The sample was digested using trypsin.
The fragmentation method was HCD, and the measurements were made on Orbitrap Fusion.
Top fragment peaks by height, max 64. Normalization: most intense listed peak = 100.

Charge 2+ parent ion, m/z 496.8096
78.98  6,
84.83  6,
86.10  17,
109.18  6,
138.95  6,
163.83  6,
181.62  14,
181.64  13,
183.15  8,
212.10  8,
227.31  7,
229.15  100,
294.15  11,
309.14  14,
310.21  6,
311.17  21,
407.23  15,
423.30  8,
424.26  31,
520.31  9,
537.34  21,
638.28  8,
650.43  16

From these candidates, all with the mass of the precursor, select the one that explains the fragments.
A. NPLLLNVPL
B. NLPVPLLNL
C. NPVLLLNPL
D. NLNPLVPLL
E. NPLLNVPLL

Option C. Match counts for b and y ions: 2 for A, 1 for B, 6 for C, 0 for D and 1 for E.

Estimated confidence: 99%
Ions assigned:
  229.15 y2+
  424.26 b4+
  537.34 b5+
  311.17 b3+
  86.10 imm. L/I
  650.43 b6+
  407.23 b4-NH3+
  294.15 b3-NH3+
  520.31 b5-NH3+
  423.30 int(PVLL)
  212.10 b2+
  310.21 int(PVL)